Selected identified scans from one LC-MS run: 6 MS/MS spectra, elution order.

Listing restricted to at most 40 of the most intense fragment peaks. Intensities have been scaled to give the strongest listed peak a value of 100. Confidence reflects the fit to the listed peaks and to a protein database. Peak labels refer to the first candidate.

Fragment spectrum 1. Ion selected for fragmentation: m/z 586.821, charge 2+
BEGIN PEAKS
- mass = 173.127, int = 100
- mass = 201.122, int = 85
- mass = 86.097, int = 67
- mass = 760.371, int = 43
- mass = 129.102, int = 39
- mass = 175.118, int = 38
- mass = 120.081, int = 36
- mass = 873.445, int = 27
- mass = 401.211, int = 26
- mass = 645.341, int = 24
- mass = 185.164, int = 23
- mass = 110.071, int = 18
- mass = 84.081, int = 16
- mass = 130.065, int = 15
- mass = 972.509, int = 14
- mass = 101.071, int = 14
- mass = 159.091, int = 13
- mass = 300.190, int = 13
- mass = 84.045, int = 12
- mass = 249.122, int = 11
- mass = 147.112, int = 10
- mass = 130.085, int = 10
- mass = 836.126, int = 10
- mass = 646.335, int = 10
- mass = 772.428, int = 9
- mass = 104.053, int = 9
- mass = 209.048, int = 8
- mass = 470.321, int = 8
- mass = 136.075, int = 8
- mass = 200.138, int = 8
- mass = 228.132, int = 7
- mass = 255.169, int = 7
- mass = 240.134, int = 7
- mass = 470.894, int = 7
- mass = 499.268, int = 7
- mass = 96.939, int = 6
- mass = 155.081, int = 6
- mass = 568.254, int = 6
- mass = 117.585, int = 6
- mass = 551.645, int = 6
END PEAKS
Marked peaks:
175.118,y1
645.341,y5
760.371,y6
873.445,y7
972.509,y8
201.122,b2
300.190,b3
173.127,a2
200.138,int(VQ-CO)
228.132,int(VQ)
84.045,imm Q-NH3
86.097,imm L/I
101.071,imm Q
159.091,imm W
Proposed peptide: TVVLN[Deamidated]GWVQR (almost certain)
Formula: C53H85N15O15
Bonds covered: 5 of 9
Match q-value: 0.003
Taxon: Nitrospira moscoviensis

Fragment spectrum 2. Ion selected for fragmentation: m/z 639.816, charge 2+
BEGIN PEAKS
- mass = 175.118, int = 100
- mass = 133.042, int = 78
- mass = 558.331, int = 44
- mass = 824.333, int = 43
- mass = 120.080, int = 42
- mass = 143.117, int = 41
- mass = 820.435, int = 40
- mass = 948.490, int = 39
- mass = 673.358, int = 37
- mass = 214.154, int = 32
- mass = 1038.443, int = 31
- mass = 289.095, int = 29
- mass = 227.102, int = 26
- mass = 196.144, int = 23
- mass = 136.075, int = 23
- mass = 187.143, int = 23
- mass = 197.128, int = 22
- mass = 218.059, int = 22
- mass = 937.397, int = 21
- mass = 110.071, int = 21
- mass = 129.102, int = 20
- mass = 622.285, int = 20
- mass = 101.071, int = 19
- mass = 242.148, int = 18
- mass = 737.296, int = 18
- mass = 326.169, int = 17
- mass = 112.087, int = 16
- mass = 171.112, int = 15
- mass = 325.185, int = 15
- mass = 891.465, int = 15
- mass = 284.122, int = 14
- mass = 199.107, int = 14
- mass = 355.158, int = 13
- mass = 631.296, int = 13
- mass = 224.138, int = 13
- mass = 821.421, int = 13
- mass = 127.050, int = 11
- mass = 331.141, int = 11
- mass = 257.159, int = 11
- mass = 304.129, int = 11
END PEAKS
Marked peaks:
175.118,y1
558.331,y5
673.358,y6
820.435,y7
891.465,y8
948.490,y9
171.112,b2
331.141,b3
257.159,y2-NH3
143.117,a2
631.296,precursor-NH3++
289.095,int(C[Carbamidomethyl]GA)
112.087,imm R-NH3
120.080,imm F
133.042,imm C(cam)
Proposed peptide: GLC[Carbamidomethyl]GAFN[Deamidated]GNIVR (almost certain)
Formula: C54H87N17O17S
Bonds covered: 7 of 11
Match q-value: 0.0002
Taxon: Nitrospira moscoviensis

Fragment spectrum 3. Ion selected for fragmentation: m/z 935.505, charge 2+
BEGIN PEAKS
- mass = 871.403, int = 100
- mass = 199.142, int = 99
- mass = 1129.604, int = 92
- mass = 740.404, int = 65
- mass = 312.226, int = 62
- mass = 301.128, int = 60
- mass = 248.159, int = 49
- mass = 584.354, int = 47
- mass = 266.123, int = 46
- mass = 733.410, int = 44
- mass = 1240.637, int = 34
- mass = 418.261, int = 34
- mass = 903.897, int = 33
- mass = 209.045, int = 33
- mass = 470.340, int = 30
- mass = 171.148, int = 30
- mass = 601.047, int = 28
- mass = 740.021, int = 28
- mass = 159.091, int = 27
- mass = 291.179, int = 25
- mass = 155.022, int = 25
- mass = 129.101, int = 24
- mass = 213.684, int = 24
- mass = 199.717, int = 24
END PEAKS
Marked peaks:
248.159,y2
418.261,y4
733.410,y7
1129.604,y11
199.142,b2
312.226,b3
740.404,b6
129.101,y1-H2O
1240.637,y12-NH3
171.148,a2
266.123,int(HQ)
301.128,int(YH)
Proposed peptide: VVIYHQPALDVTDAVTK at M+1 (highly likely)
Formula: C85H137N21O26
Bonds covered: 6 of 16
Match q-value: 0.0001
Taxon: Nitrospira moscoviensis

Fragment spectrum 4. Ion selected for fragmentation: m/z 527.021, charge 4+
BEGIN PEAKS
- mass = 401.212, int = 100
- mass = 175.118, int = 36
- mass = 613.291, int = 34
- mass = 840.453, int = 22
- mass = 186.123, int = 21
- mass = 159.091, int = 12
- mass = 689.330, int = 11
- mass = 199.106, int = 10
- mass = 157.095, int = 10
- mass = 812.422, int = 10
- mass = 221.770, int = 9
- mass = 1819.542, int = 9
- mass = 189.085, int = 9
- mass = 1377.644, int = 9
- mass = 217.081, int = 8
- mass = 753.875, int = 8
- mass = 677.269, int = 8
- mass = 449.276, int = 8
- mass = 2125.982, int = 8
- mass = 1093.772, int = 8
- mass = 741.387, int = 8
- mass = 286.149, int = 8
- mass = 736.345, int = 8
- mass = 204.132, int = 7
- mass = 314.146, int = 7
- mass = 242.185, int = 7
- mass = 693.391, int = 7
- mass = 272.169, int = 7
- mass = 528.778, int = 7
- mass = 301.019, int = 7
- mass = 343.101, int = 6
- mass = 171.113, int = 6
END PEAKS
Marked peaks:
175.118,y1
401.212,y3
613.291,y5
741.387,y6
812.422,y7
1377.644,y11
689.330,y11++
171.113,b2
286.149,y2-H2O
242.185,a3
157.095,int(GV)
189.085,int(SE-CO)
217.081,int(SE)
159.091,imm W
Proposed peptide: LGVSELKYDWTAKPDPER at M+1 (highly likely)
Formula: C95H146N24O30
Bonds covered: 7 of 17
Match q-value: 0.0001
Taxon: Nitrospira moscoviensis

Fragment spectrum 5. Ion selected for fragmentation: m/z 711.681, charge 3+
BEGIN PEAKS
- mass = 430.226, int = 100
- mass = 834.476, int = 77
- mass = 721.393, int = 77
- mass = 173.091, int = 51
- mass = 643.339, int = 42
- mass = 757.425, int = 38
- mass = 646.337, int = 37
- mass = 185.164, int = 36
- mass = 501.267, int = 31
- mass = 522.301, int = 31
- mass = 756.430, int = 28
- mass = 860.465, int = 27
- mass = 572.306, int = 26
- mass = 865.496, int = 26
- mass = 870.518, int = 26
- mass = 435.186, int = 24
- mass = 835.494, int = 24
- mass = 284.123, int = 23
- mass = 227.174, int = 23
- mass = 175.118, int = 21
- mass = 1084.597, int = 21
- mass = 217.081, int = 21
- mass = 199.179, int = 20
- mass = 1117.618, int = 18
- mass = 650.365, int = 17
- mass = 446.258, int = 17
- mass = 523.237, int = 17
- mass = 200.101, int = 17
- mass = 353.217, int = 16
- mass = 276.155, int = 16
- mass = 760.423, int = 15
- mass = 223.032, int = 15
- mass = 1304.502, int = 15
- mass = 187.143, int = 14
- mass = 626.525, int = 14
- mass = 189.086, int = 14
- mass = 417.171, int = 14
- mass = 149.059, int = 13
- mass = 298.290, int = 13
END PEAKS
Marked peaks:
276.155,y2
446.258,y4
646.337,y6
860.465,y8
227.174,b2
199.179,a2
Proposed peptide: LLGAC[Carbamidomethyl]DGC[Carbamidomethyl]PASGLTLAEGIEK at M+1 (highly likely)
Formula: C89H150N24O32S2
Bonds covered: 5 of 20
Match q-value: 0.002
Taxon: Nitrospira moscoviensis

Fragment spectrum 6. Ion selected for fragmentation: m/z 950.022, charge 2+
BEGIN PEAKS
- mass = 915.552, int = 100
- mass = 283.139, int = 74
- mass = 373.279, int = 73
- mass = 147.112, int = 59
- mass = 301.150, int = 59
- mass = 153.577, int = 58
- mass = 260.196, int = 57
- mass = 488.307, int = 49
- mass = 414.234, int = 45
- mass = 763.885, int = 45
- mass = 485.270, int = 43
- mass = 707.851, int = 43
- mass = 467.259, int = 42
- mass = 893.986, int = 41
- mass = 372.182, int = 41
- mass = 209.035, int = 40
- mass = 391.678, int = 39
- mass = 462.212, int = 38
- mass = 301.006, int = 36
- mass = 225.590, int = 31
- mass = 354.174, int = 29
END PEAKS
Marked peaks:
147.112,y1
260.196,y2
373.279,y3
488.307,y4
915.552,y9
414.234,b4
485.270,b5
763.885,b15++
467.259,b5-H2O
301.150,int(N[Deamidated]GK)
Proposed peptide: IN[Deamidated]GKAEEIQGGTVLDLLK (highly likely)
Formula: C83H143N21O29
Bonds covered: 7 of 17
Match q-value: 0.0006
Taxon: Nitrospira moscoviensis

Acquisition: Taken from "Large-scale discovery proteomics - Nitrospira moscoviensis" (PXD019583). The sample comes from Nitrospira moscoviensis. Experimental condition: run type: fraction series; strain: M-1; genome: NZ_CP011801.1; material: cells; medium: NOB mineral salts medium with nitrite; setting: membrane bioreactor, steady state; extract: soluble protein fraction, high pH reversed-phase fractionated; fraction: high pH fraction 5. Proteins were subjected to digestion with trypsin. Instrument used: Q Exactive.